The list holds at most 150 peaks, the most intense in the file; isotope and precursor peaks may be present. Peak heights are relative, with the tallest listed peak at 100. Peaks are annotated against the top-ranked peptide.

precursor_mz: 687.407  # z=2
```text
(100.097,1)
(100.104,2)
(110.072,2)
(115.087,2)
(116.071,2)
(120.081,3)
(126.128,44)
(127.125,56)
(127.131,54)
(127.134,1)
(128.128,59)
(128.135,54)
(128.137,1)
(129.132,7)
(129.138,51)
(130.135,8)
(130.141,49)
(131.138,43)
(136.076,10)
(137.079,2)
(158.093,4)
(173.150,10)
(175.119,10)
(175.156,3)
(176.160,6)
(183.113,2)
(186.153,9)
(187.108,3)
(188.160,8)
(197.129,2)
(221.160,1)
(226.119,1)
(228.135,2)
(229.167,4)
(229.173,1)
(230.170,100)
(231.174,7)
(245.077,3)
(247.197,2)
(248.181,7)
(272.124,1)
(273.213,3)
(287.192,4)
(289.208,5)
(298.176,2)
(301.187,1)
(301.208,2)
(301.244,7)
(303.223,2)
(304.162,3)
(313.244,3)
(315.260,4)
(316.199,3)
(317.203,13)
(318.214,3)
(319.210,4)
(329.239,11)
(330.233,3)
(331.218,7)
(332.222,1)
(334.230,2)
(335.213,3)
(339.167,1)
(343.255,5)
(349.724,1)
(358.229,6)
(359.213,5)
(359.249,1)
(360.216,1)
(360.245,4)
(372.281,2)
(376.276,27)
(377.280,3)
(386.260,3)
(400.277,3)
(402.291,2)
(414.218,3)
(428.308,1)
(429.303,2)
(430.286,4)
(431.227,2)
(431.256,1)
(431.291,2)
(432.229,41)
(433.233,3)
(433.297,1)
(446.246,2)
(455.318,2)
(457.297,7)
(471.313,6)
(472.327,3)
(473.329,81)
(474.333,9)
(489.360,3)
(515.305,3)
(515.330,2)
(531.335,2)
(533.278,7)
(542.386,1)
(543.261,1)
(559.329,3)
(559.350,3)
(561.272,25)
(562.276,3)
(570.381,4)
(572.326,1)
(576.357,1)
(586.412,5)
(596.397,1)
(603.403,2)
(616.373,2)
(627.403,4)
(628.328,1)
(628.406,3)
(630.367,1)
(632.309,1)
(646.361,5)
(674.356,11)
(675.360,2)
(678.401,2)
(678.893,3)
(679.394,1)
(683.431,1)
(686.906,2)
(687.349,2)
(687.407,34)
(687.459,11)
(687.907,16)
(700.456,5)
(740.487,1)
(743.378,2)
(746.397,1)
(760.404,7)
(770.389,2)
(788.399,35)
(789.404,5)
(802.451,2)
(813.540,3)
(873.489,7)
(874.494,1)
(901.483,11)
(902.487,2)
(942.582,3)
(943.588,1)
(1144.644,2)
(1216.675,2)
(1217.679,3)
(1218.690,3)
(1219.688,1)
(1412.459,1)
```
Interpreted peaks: y1 at 376.276, y2 at 473.329, y3 at 586.412, y4 at 700.456, y5 at 813.540, y6 at 942.582, b1 at 317.203, b2 at 432.229, b3 at 561.272, b4 at 674.356, b5 at 788.399, b6 at 901.483, y1-NH3 at 359.249, y2-H2O at 455.318, y4-NH3 at 683.431, b2-H2O at 414.218, b3-H2O at 543.261, b5-H2O at 770.389, a1 at 289.208, a3 at 533.278, a4 at 646.361, a5 at 760.404, a6 at 873.489, prec-H2O(2+) at 678.401, prec-NH3(2+) at 678.893, prec(2+) at 687.407, internal-LN at 228.135, internal-DE at 245.077, tag ion at 230.170, reporter at 126.128, reporter at 127.125, reporter at 127.131, reporter at 127.134, reporter at 128.128, reporter at 128.135, reporter at 128.137, reporter at 129.132, reporter at 129.138, reporter at 130.135, reporter at 130.141, reporter at 131.138, tag ion 13C at 231.174, y1 13C at 377.280, b2 13C at 433.233, y2 13C at 474.333, b3 13C at 562.276, b4 13C at 675.360, prec-NH3(2+) 13C at 679.394, prec(2+) 13C at 687.907, b5 13C at 789.404, a6 13C at 874.494, b6 13C at 902.487, y6 13C at 943.588
Proposed peptide: (+229.16)-SDELNLPK(+229.16) (0.99)
Explained intensity: 76% | Backbone bonds with an ion: 7 of 7 | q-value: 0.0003 | Protein match: Cullin family profile domain-containing protein (EMIHUDRAFT_443003, R1DW98) | Residues: 552-559 | Taxon: Emiliania huxleyi

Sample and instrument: Sampled organism(s): Emiliania huxleyi. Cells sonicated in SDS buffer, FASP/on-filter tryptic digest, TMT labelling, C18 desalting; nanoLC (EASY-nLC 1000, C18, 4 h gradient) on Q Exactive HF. Digestion of the proteins employed trypsin. Run on Q Exactive HF, fragmented with HCD.